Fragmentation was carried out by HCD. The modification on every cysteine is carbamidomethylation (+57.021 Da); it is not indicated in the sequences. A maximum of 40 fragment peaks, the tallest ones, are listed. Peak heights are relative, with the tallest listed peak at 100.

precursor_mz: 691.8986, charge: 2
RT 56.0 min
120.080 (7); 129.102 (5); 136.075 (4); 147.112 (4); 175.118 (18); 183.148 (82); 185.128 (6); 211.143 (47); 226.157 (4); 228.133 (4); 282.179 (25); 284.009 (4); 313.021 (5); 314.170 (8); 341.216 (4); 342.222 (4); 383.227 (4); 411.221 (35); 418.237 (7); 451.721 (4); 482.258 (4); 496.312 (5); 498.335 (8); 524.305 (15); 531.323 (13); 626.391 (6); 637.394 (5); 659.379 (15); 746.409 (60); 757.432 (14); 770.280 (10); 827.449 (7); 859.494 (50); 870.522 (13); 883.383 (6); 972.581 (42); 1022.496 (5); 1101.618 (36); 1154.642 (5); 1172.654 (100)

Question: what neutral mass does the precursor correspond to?
1381.783 Da = 2 × (m/z − 1.00728).

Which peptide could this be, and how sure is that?
PIAELLSQLSGVR, probability 99%

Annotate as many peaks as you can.
  1172.654 y11
  183.148 a2
  746.409 y7
  859.494 y8
  211.143 b2
  972.581 y9
  1101.618 y10
  411.221 b4
  282.179 b3
  175.118 y1
  659.379 y6
  524.305 b5
  531.323 y5
  314.170 internal IAE
  418.237 y4
  185.128 internal IA
  496.312 a5
  637.394 b6
  1154.642 y11-18
  383.227 a4